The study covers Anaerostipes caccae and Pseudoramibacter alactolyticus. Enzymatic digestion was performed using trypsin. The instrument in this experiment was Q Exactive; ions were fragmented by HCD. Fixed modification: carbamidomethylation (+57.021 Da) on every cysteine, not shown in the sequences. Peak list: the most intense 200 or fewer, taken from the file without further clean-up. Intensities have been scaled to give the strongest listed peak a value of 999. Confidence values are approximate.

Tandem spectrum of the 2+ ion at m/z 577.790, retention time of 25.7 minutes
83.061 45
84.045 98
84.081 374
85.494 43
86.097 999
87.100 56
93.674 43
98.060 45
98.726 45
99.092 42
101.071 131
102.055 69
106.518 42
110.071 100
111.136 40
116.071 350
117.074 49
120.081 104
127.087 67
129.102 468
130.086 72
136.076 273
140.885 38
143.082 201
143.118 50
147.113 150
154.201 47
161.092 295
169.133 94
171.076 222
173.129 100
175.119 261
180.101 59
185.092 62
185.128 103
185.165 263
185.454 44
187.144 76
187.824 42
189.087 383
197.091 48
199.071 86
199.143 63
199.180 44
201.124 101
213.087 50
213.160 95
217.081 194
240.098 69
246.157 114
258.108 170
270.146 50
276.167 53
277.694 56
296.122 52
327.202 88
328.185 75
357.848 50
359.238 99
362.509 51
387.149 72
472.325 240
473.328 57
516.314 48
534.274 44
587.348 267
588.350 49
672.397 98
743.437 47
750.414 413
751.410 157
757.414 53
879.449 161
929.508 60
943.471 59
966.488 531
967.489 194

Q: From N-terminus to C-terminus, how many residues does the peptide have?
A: Residues: 10.

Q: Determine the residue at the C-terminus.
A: R, that is, arginine.

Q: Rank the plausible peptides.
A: STSEYDLIAR (near certain)

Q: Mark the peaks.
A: y1 = 175.119 | y2 = 246.157 | y3 = 359.238 | y4 = 472.325 | y5 = 587.348 | y6 = 750.414 | y7 = 879.449 | y8 = 966.488 | y9 2+ = 534.274 | b2 = 189.087 | b2-H2O = 171.076 | b3-H2O = 258.108 | b4-H2O = 387.149 | a2 = 161.092 | int IA = 185.128 | int SE-H2O = 199.071 | int SE = 217.081 | imm. E-H2O = 84.045 | imm. L/I = 86.097 | imm. E = 102.055 | imm. Y = 136.076 | imm. L/I isotope = 87.100 | y4 isotope = 473.328 | y5 isotope = 588.350 | y8 isotope = 967.489